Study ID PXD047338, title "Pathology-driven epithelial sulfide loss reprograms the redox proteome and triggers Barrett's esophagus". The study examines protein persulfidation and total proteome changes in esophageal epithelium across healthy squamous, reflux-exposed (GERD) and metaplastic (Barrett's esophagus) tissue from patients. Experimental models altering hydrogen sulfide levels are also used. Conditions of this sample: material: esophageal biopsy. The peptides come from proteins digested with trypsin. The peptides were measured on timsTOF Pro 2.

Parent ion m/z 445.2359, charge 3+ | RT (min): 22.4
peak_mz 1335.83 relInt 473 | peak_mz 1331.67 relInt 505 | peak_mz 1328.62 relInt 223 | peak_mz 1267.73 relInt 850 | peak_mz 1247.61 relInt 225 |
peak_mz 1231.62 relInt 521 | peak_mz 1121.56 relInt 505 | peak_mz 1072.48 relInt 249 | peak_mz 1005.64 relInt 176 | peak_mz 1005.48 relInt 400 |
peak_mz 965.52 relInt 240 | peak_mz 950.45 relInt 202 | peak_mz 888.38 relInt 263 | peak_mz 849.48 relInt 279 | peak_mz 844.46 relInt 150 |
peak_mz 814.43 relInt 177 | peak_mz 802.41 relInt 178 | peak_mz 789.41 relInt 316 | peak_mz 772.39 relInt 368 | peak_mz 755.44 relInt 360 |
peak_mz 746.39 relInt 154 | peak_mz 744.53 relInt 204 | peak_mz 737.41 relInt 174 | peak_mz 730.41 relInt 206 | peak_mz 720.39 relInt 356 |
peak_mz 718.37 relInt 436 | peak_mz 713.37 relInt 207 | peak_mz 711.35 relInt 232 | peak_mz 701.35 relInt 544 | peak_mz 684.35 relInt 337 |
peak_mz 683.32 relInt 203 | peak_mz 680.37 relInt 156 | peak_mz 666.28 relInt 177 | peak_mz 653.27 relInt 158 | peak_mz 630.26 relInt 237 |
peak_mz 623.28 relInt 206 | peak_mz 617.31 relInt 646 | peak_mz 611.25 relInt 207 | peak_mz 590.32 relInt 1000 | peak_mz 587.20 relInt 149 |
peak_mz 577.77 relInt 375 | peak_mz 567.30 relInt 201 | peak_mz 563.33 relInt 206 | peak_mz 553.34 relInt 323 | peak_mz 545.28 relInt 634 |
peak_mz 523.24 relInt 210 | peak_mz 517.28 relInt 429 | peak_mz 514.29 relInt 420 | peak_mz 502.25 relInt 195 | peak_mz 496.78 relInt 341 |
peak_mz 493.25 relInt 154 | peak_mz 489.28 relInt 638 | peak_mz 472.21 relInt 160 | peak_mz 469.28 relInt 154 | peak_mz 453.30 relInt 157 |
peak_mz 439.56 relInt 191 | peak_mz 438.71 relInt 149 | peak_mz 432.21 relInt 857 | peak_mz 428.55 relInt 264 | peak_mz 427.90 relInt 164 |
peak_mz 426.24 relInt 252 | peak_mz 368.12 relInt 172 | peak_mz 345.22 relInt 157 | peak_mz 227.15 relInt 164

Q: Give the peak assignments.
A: 345.22: y3 +LGR; 489.28: y5 +GS; 590.32: y6 +T; 718.37: y7 +Q; 789.41: y8 +A; 432.21: b3 +M[Oxidation]RQ; 545.28: b4 +L; 701.35: y7-NH3; 772.39: y8-NH3; 439.56: prec-NH3 3+

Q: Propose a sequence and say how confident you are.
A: {"M[Oxidation]RQLAQTGSLGR": 0.99}

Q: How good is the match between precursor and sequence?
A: Theoretical m/z = 445.2383, thus error = -5.5 ppm.

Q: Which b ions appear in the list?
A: b3 and b4.

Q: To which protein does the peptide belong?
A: SH3 domain-binding protein 1 (SH3BP1, Q9Y3L3), residues 9 to 20.

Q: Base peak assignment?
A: The peak at m/z 590.32 is assigned to y6, which represents the last 6 residues (TGSLGR), charge 1+.